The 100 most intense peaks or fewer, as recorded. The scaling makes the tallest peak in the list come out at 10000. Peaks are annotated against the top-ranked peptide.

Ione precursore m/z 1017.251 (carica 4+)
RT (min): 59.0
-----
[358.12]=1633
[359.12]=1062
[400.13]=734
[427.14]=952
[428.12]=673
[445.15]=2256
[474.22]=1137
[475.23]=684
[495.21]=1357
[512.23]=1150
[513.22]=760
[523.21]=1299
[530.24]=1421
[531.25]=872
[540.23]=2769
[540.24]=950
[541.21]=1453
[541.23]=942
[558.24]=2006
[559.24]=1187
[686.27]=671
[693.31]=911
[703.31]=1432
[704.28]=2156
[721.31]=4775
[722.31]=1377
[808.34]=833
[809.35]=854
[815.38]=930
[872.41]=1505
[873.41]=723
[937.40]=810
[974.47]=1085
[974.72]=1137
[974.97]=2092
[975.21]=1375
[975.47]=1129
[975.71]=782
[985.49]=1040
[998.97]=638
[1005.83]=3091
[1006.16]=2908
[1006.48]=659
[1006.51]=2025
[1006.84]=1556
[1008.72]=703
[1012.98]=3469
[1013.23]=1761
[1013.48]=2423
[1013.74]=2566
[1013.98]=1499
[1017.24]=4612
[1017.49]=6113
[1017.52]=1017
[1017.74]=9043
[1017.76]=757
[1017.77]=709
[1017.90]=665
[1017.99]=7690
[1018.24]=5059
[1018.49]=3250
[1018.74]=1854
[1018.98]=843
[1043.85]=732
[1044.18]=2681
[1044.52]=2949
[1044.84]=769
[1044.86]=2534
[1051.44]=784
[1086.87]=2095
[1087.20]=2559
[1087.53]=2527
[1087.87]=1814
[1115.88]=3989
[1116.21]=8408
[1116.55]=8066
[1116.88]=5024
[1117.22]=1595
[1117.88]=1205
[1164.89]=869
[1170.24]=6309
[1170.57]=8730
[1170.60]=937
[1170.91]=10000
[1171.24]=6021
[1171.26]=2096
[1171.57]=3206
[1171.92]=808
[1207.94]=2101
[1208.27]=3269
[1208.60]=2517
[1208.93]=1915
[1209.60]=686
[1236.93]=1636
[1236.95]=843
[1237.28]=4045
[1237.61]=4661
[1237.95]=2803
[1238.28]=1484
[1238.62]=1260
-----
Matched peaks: y4 (474.22), y7 (815.38), y8 (872.41), y9 (985.49), y33^3+ (1116.21), y34^3+ (1170.57), y35^3+ (1208.27), y36^3+ (1237.28), b3 (358.12), b4 (445.15), b5 (558.24), b6 (721.31), b7 (808.34), b8 (937.40), b9 (1051.44), b17^2+ (974.72), b4-H2O (427.14), b5-H2O (540.23), b6-H2O (703.31), b6-NH3 (704.28), p-H2O^4+ (1012.98), b6 isotope (722.31), y8 isotope (873.41)
Best match: GNWSLYSENPDSLTHVFGTASGAGTAVLTFLGGFHPETK (probable, 90%)
Elemental formula: C184H269N47O58
Theoretical neutral mass: 4064.9545 Da
Explained intensity: 24%
Source protein: Photosystem I P700 chlorophyll a apoprotein A2 (psaB, P19431)
Location: 228-266
Observed mass: 4064.975 Da

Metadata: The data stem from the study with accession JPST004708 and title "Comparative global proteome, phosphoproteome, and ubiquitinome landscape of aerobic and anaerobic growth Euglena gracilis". This sample is of Euglena gracilis origin. The proteins underwent trypsin digestion. Fragments were measured at unit resolution, so match them within 0.5 m/z.